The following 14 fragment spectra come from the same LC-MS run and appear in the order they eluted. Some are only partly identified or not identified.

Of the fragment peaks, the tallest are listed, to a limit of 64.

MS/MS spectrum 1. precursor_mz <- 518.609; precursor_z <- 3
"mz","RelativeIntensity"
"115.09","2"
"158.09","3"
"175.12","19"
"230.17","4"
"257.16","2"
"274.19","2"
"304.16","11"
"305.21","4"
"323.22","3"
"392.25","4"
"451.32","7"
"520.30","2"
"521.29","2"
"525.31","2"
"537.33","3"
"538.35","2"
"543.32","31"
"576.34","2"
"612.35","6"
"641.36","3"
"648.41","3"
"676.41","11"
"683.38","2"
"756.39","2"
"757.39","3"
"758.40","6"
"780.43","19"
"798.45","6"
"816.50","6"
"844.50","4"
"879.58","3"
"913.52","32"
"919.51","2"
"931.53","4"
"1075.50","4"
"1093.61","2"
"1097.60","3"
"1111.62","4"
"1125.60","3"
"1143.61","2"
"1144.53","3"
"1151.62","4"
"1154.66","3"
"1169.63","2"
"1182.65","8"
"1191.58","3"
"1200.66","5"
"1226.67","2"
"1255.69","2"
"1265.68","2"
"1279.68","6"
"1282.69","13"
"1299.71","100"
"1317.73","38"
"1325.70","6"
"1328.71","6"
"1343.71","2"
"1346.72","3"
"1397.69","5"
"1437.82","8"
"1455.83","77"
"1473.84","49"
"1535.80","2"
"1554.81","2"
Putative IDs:
- (tmtpro)-SQRPAS(ph)PTAVR (near certain, 98%)
Explained peaks:
y1-NH3	158.09
y1	175.12
y2-NH3	257.16
y2	274.19
tag ion	305.21
b1	392.25
b2	520.30
y5-H2O	525.31
y5	543.32
y6-H3PO4	612.35
b10-H3PO4 2+	641.36
a3	648.41
b3	676.41
y7-H3PO4	683.38
y8-H3PO4	780.43
a5	816.50
b5	844.50
b6-H3PO4	913.52
b8-H3PO4	1111.62
b9-H3PO4	1182.65
b8-H2O	1191.58

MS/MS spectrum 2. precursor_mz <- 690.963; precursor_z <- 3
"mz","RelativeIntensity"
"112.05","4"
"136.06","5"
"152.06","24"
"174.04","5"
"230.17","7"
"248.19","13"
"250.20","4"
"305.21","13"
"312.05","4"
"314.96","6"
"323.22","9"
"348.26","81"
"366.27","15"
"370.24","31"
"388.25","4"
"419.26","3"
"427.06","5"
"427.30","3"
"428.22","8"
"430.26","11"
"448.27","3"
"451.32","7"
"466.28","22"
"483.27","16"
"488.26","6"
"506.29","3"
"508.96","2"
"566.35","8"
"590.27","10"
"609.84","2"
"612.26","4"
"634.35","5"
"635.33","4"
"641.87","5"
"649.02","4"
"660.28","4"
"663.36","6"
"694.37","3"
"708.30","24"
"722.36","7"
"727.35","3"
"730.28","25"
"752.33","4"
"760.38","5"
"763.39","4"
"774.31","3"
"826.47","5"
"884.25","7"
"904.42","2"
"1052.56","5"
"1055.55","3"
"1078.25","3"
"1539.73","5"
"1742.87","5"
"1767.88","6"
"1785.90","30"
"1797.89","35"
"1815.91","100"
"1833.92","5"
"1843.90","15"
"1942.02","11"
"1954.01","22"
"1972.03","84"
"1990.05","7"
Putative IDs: no confident match

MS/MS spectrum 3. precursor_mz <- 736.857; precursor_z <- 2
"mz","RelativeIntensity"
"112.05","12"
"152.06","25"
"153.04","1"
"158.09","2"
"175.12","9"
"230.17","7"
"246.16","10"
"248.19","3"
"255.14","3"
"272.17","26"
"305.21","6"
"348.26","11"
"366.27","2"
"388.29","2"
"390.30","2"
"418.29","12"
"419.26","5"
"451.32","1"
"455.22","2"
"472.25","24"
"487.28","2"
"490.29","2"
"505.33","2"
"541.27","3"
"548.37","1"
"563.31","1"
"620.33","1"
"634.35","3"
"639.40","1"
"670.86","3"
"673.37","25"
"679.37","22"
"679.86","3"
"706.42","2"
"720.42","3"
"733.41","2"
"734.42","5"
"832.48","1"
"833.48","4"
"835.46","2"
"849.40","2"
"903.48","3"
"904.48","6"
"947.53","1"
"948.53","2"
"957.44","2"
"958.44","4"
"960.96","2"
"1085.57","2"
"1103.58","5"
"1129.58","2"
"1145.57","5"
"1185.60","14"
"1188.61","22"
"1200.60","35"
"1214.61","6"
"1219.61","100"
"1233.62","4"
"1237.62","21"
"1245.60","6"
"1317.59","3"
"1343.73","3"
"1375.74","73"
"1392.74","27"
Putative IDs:
- (tmtpro)-ISSQNS(ph)PEAR (near certain, 99%)
Explained peaks:
y1-NH3	158.09
y1	175.12
y2	246.16
tag ion	305.21
a1	390.30
b1	418.29
y4-NH3	455.22
y4	472.25
b2	505.33
y5-H3PO4	541.27
b4	720.42
b6-H3PO4	903.48
y9-H3PO4	957.44
b8-H3PO4	1129.58

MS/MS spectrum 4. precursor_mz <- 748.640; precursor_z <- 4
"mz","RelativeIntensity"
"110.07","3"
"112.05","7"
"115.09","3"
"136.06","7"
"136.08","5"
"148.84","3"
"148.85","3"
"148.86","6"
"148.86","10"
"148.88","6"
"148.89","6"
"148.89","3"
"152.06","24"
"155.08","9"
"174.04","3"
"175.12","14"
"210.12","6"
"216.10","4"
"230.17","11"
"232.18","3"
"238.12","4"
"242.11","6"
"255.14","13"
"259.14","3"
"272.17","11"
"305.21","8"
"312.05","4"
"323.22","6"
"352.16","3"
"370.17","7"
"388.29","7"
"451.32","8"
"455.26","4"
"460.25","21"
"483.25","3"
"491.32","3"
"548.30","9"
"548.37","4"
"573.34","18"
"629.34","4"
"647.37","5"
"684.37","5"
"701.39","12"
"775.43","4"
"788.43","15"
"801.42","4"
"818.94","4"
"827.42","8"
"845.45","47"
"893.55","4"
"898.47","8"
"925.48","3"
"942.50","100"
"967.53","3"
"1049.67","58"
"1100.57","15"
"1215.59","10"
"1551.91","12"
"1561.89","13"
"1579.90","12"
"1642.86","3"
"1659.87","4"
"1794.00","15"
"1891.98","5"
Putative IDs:
- (tmtpro)-RS(ph)K(tmtpro)SPASTSSVN(deam)GTPGSQLSTPR (very likely, 90%)
Explained peaks:
int PG	155.08
y1	175.12
int SQ	216.10
int PGS	242.11
y2-NH3	255.14
y2	272.17
tag ion	305.21
int PGSQ	370.17
y4	460.25
int PGSQL	483.25
y5	573.34
y6-NH3	684.37
y6	701.39
y7	788.43
y8	845.45
y9-NH3	925.48
y9	942.50
b4-H3PO4	1049.67
y11	1100.57
y12	1215.59
b10-H3PO4	1579.90
b10-H2O	1659.87
b12-H3PO4	1794.00
b12	1891.98

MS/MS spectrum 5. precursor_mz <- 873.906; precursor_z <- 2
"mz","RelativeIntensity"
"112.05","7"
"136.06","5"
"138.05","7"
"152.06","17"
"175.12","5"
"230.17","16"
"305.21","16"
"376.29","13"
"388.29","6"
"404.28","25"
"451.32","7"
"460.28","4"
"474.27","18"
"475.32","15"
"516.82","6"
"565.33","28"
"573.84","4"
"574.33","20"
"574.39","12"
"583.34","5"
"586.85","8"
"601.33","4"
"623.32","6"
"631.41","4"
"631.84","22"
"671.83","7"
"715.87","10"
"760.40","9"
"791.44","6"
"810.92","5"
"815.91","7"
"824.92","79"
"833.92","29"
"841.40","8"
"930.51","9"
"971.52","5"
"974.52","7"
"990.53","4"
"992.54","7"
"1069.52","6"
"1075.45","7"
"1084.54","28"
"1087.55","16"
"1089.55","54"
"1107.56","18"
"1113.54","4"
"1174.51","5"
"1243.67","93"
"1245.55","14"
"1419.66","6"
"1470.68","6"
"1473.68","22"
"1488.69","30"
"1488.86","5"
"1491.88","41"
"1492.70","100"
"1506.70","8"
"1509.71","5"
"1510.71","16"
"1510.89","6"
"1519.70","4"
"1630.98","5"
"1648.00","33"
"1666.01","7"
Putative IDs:
- (tmtpro)-VAVGC(cam)RLS(ph)N(deam)GEAE (very likely, 90%)
Explained peaks:
tag ion	305.21
a1	376.29
b1	404.28
b6 2+	474.27
b2	475.32
b8-H3PO4 2+	565.33
b3	574.39
b4	631.41
b9 2+	671.83
b11-H3PO4 2+	715.87
b5	791.44
precursor-H3PO4 2+	824.92
b6-NH3	930.51
y10-H3PO4	1075.45
y11-H3PO4	1174.51
y12-H3PO4	1245.55
b11-H2O	1510.71

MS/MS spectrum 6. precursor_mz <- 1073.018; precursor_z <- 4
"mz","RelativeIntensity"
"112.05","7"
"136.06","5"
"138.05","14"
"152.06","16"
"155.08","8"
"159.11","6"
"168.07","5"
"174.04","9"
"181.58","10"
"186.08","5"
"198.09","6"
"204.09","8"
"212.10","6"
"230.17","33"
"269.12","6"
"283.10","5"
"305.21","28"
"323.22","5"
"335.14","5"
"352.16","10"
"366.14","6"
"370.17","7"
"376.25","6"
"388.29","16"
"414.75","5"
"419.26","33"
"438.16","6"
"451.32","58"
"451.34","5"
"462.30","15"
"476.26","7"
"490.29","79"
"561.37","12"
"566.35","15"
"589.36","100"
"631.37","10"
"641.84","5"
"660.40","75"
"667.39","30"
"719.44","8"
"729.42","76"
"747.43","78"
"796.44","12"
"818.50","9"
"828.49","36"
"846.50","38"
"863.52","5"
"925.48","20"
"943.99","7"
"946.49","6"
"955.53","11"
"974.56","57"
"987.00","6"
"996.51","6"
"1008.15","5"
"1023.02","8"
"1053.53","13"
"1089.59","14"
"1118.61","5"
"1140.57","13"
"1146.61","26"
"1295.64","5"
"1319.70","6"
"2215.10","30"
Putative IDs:
- (tmtpro)-NAVASVQN(deam)GPGGGT(ph)SSSSIGNASK(tmtpro)SDESGAEETDK(tmtpro) (very likely, 90%)
Explained peaks:
int GP	155.08
int GPG	212.10
int GPGG	269.12
tag ion	305.21
b1	419.26
y1	451.32
a2	462.30
b2	490.29
a3	561.37
y2	566.35
b3	589.36
b4	660.40
y3	667.39
a5	719.44
b5-H2O	729.42
b5	747.43
y4	796.44
a6	818.50
b6-H2O	828.49
b6	846.50
y5	925.48
b7	974.56
y13-H2O 2+	987.00
y6	996.51
y7	1053.53
b8	1089.59
a9	1118.61
y8	1140.57
b9	1146.61
y20-NH3 2+	1295.64
y16-H2O	2215.10

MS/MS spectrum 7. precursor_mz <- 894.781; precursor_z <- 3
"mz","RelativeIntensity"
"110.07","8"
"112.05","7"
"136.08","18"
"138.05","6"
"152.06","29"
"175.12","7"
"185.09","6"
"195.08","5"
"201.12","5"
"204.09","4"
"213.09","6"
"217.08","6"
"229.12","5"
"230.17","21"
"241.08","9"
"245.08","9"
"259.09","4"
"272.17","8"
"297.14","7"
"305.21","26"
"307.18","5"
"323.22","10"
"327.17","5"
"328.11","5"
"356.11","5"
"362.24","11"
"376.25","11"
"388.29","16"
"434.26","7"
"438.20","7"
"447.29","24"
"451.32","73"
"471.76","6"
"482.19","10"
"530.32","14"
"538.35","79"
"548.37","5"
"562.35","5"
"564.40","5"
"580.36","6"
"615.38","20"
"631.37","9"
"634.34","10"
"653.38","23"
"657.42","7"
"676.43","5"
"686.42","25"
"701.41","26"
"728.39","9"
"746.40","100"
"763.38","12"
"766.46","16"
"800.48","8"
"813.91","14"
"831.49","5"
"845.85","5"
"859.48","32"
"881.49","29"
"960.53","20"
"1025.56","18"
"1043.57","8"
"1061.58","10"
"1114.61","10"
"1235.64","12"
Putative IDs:
- (tmtpro)-GPATDITTASQGDS(ph)LDLDSK(tmtpro) via the M+2 peak (likely, 80%)
- (tmtpro)-GPATDITTAS(ph)QGDSLDLDSK(tmtpro) via the M+2 peak (long shot, 15%)
Explained peaks (top candidate):
int DI-CO	201.12
int TD	217.08
int DI	229.12
tag ion	305.21
b1	362.24
y1	451.32
b3	530.32
y2	538.35
b4	631.37
y3	653.38
b5-H2O	728.39
b5	746.40
y4	766.46
a6	831.49
b6	859.48
y5	881.49
b7	960.53
b8-H2O	1043.57
b8	1061.58
b9-H2O	1114.61
y9-H3PO4	1235.64

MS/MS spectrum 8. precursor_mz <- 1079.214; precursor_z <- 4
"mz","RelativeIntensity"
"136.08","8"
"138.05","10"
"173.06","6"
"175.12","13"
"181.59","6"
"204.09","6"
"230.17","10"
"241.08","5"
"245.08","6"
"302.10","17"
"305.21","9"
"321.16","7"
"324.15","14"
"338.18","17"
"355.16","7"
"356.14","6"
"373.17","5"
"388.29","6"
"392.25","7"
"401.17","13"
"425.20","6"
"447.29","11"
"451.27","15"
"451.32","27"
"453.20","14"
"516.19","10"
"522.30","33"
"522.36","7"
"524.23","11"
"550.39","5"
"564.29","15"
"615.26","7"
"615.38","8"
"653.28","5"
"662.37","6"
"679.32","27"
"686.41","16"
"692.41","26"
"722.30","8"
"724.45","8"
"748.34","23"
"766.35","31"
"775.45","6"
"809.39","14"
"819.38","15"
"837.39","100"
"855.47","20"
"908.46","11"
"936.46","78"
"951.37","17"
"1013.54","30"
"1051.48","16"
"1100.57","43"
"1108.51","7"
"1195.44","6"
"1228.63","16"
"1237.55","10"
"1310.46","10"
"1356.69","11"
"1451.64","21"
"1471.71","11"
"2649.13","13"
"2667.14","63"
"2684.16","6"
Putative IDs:
- (tmtpro)-SGDDSAVN(deam)GEVDVPPEEAES(ph)GGDEDDQQSGTYGIALYR (very likely, 90%)
Explained peaks:
imm. Y	136.08
int GD	173.06
y1	175.12
int DE	245.08
int N(deam)GE	302.10
tag ion	305.21
y2-NH3	321.16
int PPE	324.15
y2	338.18
int PEE	356.14
int DSAV	373.17
b1	392.25
int VN(deam)GE	401.17
y3	451.27
int PPEE	453.20
y4	522.30
int PPEEA	524.23
b3	564.29
int PPEEAE	653.28
b4	679.32
y6	692.41
b5-H2O	748.34
b5	766.35
a6	809.39
b6-H2O	819.38
b6	837.39
y7	855.47
a7	908.46
b7	936.46
y9	1013.54
b8	1051.48
y10	1100.57
b9	1108.51
y11	1228.63
b10	1237.55
y12	1356.69
b12	1451.64
y13	1471.71

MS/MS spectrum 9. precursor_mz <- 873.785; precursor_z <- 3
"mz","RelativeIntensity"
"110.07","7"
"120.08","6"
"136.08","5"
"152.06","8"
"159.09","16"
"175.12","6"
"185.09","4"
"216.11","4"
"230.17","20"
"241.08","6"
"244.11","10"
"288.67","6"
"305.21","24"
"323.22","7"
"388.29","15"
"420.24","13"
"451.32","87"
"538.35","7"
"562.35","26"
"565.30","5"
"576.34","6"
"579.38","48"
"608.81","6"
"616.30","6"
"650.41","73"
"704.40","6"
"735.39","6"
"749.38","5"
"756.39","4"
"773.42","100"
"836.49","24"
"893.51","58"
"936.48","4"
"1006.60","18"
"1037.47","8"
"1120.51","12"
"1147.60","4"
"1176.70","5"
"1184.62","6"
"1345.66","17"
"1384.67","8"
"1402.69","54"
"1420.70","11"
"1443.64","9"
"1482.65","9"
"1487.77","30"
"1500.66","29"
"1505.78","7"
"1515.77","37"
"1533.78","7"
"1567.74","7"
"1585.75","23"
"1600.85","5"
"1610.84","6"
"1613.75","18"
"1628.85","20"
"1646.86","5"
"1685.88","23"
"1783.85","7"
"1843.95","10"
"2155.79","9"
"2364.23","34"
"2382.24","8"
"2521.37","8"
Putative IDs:
- (tmtpro)-DRQSPSTC(triox)SEGLLGWAQK(tmtpro) (likely, 80%)
- another sequence or form (long shot, 20%)
Explained peaks:
imm. W	159.09
int SP	185.09
int GW-CO	216.11
int GW	244.11
b2 2+	288.67
tag ion	305.21
b1	420.24
y1	451.32
y2-NH3	562.35
b2	576.34
y2	579.38
y3	650.41
b3	704.40
b4-H2O	773.42
y4	836.49
y5	893.51
y6	1006.60
y8	1176.70
b10	1443.64
b11-H2O	1482.65
b11	1500.66
a12	1585.75
b12	1613.75
b14	1783.85

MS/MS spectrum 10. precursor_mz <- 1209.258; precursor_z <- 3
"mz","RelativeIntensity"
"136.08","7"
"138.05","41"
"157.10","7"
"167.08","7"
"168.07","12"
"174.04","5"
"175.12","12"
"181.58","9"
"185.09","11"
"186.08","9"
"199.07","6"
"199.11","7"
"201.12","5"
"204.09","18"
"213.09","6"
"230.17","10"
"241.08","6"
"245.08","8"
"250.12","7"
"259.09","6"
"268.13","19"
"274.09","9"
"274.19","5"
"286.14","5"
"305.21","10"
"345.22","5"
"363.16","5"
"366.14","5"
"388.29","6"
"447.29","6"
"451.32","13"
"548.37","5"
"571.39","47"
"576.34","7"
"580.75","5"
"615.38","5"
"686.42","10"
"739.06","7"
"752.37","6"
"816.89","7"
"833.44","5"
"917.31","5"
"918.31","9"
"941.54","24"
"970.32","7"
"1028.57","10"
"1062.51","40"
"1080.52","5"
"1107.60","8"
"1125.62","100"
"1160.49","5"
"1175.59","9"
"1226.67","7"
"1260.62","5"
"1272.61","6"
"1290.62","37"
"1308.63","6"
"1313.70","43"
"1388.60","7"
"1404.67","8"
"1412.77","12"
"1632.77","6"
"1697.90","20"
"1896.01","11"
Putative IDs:
- (tmtpro)-RDT(ph)SSNDIN(deam)GGVEPTPSTVSTPSPSADLLGLR (very likely, 90%)
Explained peaks:
int GV	157.10
int PS-H2O	167.08
y1	175.12
int PS	185.09
int PT	199.11
int TV	201.12
int IN(deam)G	286.14
tag ion	305.21
y3	345.22
y5	571.39
b2	576.34
b7 2+	580.75
y6	686.42
b12-H3PO4 2+	752.37
b13-H3PO4 2+	816.89
b5-H3PO4	833.44
y9	941.54
y10	1028.57
b7-H3PO4	1062.51
y11	1125.62
b7	1160.49
b8-H3PO4	1175.59
y12	1226.67
b9-H3PO4	1290.62
y13	1313.70
b9	1388.60
b11-H3PO4	1404.67
y14	1412.77
b13-H3PO4	1632.77
y17	1697.90
y19	1896.01

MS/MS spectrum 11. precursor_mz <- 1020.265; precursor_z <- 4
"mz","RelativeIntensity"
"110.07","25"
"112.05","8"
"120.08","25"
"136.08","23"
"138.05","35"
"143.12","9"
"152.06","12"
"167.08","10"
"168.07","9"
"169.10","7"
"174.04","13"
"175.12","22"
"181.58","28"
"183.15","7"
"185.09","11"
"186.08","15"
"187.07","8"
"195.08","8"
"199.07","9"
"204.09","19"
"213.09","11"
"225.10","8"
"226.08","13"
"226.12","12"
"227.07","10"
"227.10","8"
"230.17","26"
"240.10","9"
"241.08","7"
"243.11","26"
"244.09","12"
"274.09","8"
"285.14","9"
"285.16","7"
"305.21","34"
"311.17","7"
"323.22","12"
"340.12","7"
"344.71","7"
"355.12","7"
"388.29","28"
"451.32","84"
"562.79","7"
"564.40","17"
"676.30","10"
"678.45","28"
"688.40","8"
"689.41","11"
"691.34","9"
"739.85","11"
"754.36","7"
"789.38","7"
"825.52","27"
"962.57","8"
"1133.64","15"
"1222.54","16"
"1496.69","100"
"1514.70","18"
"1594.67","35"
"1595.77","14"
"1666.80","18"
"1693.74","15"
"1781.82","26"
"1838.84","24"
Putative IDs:
- (tmtpro)-SRAS(ph)GSYEEQDVAN(deam)GINQNVALAIAGNHFNLK(tmtpro) via the M+1 peak (likely, 80%)
- another sequence or form (long shot, 20%)
Explained peaks:
imm. H	110.07
imm. F	120.08
imm. Y	136.08
int AN(deam)	187.07
int NQ	243.11
int QD	244.09
int HF	285.14
int GIN	285.16
tag ion	305.21
b4-H3PO4 2+	344.71
y1	451.32
b8-H3PO4 2+	562.79
y2	564.40
b9 2+	676.30
y3	678.45
b4-H3PO4	688.40
b4-H3PO4 13C	689.41
b10-H3PO4 2+	691.34
y4	825.52
y5	962.57
y7	1133.64
b8	1222.54
b11-H3PO4	1496.69
b11	1594.67
b12-H3PO4	1595.77
b13-H3PO4	1666.80
b12	1693.74
b14-H3PO4	1781.82
b15-H3PO4	1838.84

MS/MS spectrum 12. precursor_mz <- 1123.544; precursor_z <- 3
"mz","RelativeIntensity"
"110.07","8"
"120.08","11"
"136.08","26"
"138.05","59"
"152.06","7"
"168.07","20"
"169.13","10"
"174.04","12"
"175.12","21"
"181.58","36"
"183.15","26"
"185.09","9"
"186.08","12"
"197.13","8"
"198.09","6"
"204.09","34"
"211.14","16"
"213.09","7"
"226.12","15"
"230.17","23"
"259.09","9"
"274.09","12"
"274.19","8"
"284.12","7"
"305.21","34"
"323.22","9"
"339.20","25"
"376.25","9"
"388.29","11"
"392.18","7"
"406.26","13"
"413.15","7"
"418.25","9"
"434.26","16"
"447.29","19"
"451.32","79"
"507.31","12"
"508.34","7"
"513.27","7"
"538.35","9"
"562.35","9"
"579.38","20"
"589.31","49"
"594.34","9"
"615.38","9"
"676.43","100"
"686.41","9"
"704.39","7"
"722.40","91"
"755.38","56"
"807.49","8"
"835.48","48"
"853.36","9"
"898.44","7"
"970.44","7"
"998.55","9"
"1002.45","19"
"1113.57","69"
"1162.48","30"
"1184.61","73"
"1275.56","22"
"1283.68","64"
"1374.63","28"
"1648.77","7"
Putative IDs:
- (tmtpro)-TTSQLYDAVPIQSSVVLC(cam)SC(cam)PS(ph)PSMVR via the M+2 peak (near certain, 99%)
Explained peaks:
imm. Y	136.08
int VP-CO	169.13
y1	175.12
int PI-CO	183.15
int PS	185.09
int VP	197.13
int PI	211.14
y2	274.19
tag ion	305.21
int PIQ	339.20
int LYD	392.18
b1	406.26
b2	507.31
int PIQSS	513.27
y5	589.31
b3	594.34
b4-H2O	704.39
b4	722.40
y7-H3PO4	755.38
a5	807.49
b5	835.48
y7	853.36
b6	998.55
y9-H3PO4	1002.45
b7	1113.57
y10-H3PO4	1162.48
b8	1184.61
y11-H3PO4	1275.56
b9	1283.68
y12-H3PO4	1374.63

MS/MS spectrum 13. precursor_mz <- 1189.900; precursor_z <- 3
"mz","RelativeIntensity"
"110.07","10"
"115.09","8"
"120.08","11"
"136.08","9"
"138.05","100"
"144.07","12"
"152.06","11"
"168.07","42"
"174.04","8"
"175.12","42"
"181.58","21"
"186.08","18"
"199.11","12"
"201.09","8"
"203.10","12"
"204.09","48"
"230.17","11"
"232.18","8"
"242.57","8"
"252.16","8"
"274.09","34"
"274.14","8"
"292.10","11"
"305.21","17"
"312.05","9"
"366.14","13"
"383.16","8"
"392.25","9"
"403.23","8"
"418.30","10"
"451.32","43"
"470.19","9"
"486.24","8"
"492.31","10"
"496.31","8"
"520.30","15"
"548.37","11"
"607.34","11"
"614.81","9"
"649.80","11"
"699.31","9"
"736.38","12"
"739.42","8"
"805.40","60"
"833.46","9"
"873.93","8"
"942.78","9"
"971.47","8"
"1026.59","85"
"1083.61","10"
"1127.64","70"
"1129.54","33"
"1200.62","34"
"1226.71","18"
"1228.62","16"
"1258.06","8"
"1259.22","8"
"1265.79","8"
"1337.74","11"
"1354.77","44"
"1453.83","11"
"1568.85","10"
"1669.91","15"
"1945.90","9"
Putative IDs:
- (tmtpro)-GSASES(ph)PSAS(ph)VAEATTTDVQVTPTALLQLDR via the M+1 peak (toss-up, 45%)
- (tmtpro)-GSASES(ph)PS(ph)ASVAEATTTDVQVTPTALLQLDR via the M+1 peak (long shot, 35%)
- another sequence or form (long shot, 20%)
Explained peaks (top candidate):
y1	175.12
int ATT	274.14
tag ion	305.21
y3	403.23
a3	492.31
int PTALL	496.31
b3	520.30
b4	607.34
b5	736.38
b6-H3PO4	805.40
y9	1026.59
y10	1127.64
y11	1226.71
y12-NH3	1337.74
y12	1354.77
y13	1453.83
y14	1568.85
y15	1669.91

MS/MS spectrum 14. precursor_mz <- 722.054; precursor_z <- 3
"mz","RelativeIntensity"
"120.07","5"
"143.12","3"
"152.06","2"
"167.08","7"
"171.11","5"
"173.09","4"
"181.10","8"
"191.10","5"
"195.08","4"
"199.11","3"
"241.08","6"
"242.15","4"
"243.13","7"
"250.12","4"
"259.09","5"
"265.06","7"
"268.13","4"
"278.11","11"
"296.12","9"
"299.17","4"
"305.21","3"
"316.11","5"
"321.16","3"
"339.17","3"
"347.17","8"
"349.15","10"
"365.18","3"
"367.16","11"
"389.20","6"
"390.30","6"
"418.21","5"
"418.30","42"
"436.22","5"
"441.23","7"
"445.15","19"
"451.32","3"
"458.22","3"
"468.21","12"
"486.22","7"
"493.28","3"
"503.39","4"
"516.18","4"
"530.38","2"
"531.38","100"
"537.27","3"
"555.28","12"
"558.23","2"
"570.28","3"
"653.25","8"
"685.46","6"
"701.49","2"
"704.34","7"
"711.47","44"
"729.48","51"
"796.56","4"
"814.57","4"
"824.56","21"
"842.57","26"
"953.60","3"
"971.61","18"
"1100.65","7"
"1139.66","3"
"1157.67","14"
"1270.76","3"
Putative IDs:
- (tmtpro)-IIPTLEEGLQLPS(ph)PTAT (near certain, 99%)
Explained peaks:
y1	120.07
int GL-CO	143.12
int GL	171.11
y2-H2O	173.09
int PT-H2O	181.10
y2	191.10
int PT	199.11
int EE-H2O	241.08
int LQ	242.15
int LE	243.13
int EE	259.09
int PS(ph)	265.06
int GLQ	299.17
tag ion	305.21
int EEG	316.11
y4	389.20
a1	390.30
b1	418.30
int PTLE	441.23
y5-H3PO4	458.22
a2	503.39
b2	531.38
y6-H3PO4	555.28
int PTLEE	570.28
y6	653.25
a4	701.49
b4-H2O	711.47
b4	729.48
a5	814.57
b5-H2O	824.56
b5	842.57
b6-H2O	953.60
b6	971.61
b7	1100.65
b8-H2O	1139.66
b8	1157.67
b9	1270.76

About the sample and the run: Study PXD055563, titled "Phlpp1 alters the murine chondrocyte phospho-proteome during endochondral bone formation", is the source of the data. The material is from Mus musculus. Experimental condition: material: chondrocytes; extract: phosphopeptide enriched (Fe-NTA); fraction: 02. The proteins were cleaved with trypsin. Spectrometer: Orbitrap Fusion Lumos.